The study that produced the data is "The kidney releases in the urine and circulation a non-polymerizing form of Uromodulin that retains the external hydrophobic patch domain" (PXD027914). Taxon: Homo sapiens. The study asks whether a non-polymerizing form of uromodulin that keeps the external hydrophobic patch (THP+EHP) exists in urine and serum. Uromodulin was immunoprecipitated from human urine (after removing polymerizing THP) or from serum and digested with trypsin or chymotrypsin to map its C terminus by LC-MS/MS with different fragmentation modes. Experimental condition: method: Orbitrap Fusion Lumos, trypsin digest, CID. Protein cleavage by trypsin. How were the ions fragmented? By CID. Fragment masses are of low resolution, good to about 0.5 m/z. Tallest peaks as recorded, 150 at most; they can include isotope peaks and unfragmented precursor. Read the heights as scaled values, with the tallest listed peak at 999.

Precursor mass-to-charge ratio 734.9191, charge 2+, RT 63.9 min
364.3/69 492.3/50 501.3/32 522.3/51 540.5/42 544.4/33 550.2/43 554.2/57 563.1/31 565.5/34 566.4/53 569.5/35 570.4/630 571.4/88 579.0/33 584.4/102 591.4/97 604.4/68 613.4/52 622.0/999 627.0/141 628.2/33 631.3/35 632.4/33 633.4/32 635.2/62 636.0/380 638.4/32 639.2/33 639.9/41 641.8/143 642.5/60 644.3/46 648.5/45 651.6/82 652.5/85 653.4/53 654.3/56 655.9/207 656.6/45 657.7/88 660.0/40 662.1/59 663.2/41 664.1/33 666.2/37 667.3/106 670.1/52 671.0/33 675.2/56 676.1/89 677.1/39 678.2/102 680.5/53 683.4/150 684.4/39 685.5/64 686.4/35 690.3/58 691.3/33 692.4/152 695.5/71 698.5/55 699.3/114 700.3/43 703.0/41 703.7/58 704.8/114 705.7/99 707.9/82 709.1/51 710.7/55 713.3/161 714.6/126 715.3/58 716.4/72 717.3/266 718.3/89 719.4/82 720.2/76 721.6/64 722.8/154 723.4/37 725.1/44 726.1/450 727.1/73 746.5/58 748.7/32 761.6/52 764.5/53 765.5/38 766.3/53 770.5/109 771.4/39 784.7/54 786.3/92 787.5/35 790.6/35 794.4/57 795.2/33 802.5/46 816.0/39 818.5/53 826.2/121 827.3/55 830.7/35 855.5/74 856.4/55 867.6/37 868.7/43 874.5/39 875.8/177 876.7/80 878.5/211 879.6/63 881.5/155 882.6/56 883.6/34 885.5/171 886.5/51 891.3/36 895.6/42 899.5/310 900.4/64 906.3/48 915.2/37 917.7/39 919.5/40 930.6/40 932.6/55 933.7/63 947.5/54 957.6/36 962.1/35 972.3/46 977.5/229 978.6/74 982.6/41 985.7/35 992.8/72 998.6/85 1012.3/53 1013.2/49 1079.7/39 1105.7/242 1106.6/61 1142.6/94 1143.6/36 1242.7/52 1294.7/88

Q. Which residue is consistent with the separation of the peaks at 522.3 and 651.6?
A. Gap of 129.3 observed, consistent with residue mass 129.0 for glutamate (E).

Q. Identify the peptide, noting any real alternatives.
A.
#1 IIHQVNLEYLAR (99%)

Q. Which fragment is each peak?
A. y4 = 522.3, y5 = 651.6, y6 = 764.5, y7 = 878.5, y8 = 977.5, y9 = 1105.7, y10 = 1242.7, y10++ = 622.0, b3 = 364.3, b4 = 492.3, b5 = 591.4, b7 = 818.5, b8 = 947.5, b11 = 1294.7, prec-H2O++ = 726.1, y7 13C = 879.6, y8 13C = 978.6, y9 13C = 1106.6

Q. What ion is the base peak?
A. The signal at m/z 622.0 is annotated y10++: the last 10 residues (HQVNLEYLAR), charge 2+.

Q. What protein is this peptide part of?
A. Cytoplasmic aconitate hydratase (ACO1, P21399), residues 176 to 187.

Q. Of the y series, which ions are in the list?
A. y4, y5, y6, y7, y8, y9 and y10.